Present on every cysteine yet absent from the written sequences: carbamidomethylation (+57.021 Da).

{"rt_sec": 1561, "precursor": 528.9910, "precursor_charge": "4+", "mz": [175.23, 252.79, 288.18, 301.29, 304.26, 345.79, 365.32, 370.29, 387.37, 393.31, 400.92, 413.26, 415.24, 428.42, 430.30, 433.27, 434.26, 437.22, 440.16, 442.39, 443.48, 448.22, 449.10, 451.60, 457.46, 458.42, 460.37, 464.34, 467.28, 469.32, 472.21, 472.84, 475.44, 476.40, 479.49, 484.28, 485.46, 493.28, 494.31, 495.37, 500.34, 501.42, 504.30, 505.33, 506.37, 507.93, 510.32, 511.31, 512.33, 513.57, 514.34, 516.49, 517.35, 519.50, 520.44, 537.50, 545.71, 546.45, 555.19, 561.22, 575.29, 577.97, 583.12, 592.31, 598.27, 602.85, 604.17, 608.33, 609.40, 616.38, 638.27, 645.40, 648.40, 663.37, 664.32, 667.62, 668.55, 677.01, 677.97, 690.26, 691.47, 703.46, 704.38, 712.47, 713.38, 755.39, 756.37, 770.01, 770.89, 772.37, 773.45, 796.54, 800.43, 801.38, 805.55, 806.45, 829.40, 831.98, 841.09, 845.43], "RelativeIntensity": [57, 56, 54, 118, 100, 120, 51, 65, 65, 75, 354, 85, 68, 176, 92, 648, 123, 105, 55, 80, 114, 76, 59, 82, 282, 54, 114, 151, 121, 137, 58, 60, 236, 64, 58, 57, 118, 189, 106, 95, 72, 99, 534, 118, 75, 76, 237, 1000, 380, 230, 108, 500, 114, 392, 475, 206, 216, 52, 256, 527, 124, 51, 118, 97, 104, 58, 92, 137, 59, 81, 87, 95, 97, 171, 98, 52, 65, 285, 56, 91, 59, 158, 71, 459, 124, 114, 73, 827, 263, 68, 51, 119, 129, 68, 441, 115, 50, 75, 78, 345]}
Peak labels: y1 175.23, y2 304.26, y3 433.27, y4 504.30, y5 575.29, y6 690.26, b3 430.30, b8^2 519.50, b10^2 648.40, b11^2 677.01, b12^2 712.47, b13^2 770.01, b14^2 805.55, b15^2 841.09, b15^3 561.22, y3-H2O 415.24, b5-H2O 638.27, y11^2 or b16^3 604.17, y3 isotope 434.26, y4 isotope 505.33
What it could be:
- LRCEPLHMEEGADAAEER, 99%
Modifications: only the fixed ones
Calculated monoisotopic mass: 2111.9364 Da
Error: -0.7 ppm
Bond coverage: 10 of 17
Taxon: Chlamydomonas reinhardtii

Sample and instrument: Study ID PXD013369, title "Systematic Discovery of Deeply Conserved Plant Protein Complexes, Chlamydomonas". The sample was sourced from Chlamydomonas reinhardtii. Proteolytic enzyme: trypsin. The experiment used CID for fragmentation. Fragment masses are of low resolution, good to about 0.5 m/z.